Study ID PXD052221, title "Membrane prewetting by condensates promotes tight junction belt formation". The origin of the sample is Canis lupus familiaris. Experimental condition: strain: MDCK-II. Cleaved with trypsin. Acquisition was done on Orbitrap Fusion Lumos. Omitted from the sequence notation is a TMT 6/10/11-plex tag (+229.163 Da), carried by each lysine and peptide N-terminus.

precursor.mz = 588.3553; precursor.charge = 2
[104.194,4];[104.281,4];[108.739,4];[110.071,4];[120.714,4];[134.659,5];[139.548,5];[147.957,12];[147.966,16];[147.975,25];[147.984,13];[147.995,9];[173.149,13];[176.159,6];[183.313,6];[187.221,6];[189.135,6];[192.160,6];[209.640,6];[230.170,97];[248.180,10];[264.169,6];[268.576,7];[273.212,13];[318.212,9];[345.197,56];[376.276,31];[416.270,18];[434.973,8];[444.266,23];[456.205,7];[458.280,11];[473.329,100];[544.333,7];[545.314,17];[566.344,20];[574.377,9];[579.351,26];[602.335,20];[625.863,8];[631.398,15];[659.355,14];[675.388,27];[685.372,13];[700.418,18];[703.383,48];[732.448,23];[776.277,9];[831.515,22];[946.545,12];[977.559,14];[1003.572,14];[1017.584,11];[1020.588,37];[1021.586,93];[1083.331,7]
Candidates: {"DVTGTPK": "almost certain"}
Precursor error: -0.2 ppm; Share of listed intensity explained: 53%; Cleavages seen: 6 of 6; Precursor neutral mass: 1174.696 Da
Assigned peaks: 230.170 tag ion | 345.197 b1 | 376.276 y1 | 416.270 a2 | 444.266 b2 | 473.329 y2 | 545.314 b3 | 574.377 y3 | 579.351 precursor-H2O++ | 602.335 b4 | 631.398 y4 | 675.388 a5 | 685.372 b5-H2O | 703.383 b5 | 732.448 y5 | 831.515 y6